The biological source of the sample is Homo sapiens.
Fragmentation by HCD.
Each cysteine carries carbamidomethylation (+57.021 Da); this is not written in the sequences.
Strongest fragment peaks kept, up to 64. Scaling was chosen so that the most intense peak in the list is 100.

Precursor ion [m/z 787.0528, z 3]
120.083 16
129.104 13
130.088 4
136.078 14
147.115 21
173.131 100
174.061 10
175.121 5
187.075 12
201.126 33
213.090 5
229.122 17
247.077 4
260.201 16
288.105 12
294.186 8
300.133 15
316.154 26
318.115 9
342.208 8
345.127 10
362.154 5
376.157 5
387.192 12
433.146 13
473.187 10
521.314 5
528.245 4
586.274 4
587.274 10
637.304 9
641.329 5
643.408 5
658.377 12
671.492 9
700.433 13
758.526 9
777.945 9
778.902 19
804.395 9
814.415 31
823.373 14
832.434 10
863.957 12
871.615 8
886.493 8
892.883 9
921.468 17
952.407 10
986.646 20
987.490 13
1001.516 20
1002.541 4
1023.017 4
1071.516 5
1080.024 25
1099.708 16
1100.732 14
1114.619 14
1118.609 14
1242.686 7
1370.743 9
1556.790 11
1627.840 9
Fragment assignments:
y1+ +K 147.115
y2+ +F 294.186
y4+ +NL 521.314
y5+ +H 658.377
y7+ +VE 886.493
y8+ +D 1001.516
y9+ +L 1114.619
y11+ +QQ 1370.743
y13+ +GE 1556.790
y13++ 778.902
y14+ +A 1627.840
y14++ 814.415
y15++ +V 863.957
y16++ +D 921.468
y19++ +DAM 1080.024
b2+ +SI 201.126
b3+ +D 316.154
b4+ +A 387.192
y1-H2O+ 129.104
y1-NH3+ 130.088
y19-NH3++ 1071.516
a2+ 173.131
int. DA 187.075
int. ID 229.122
int. MD 247.077
int. DAM 318.115
int. DAMD 433.146
immonium F 120.083
Plausible peptides:
- SIDAMDVAGEQQLDVEHNLFK | 0.99
Elemental formula: C101H159N27O36S | Mass error: +8.6 ppm | Cleavages seen: 15 of 20